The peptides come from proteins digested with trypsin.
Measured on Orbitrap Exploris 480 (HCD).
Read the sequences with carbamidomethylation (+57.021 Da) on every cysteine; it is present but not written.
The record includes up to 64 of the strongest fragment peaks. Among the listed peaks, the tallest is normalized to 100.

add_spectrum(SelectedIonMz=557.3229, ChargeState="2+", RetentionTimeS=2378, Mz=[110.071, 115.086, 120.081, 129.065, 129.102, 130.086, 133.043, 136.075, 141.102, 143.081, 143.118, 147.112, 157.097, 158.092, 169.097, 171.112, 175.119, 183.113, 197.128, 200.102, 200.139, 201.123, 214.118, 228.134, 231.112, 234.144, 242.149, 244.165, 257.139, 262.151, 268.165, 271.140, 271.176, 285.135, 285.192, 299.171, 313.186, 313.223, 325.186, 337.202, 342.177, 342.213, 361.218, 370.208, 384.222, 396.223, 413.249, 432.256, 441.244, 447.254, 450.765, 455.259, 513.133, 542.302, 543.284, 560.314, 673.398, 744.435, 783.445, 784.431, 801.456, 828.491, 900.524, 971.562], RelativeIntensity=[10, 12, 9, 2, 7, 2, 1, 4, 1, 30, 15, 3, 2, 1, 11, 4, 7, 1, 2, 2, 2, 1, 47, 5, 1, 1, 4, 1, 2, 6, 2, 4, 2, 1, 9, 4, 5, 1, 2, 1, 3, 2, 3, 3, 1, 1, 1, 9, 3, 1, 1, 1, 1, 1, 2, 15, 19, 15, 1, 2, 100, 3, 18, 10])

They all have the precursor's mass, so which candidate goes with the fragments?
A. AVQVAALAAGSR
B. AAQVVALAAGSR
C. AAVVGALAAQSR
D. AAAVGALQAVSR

D, which is AAAVGALQAVSR.

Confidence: 99%
Annotated peaks: 115.086 [a2]; 129.065 [internal-GA]; 129.102 [internal-VG-28]; 143.081 [b2]; 143.118 [internal-AV-28]; 157.097 [internal-VG]; 158.092 [y1-17]; 171.112 [internal-AV]; 175.119 [y1]; 200.102 [internal-QA]; 214.118 [b3]; 228.134 [internal-AVG]; 242.149 [internal-LQ]; 262.151 [y2]; 285.192 [a4]; 299.171 [internal-QAV]; 313.186 [b4]; 337.202 [y6^2]; 342.213 [a5]; 361.218 [y3]; 370.208 [b5]; 384.222 [internal-ALQA]; 413.249 [a6]; 432.256 [y4]; 441.244 [b6]; 450.765 [y9^2]; 542.302 [y5-18]; 543.284 [y5-17]; 560.314 [y5]; 673.398 [y6]; 744.435 [y7]; 783.445 [y8-18]; 784.431 [y8-17]; 801.456 [y8]; 900.524 [y9]; 971.562 [y10]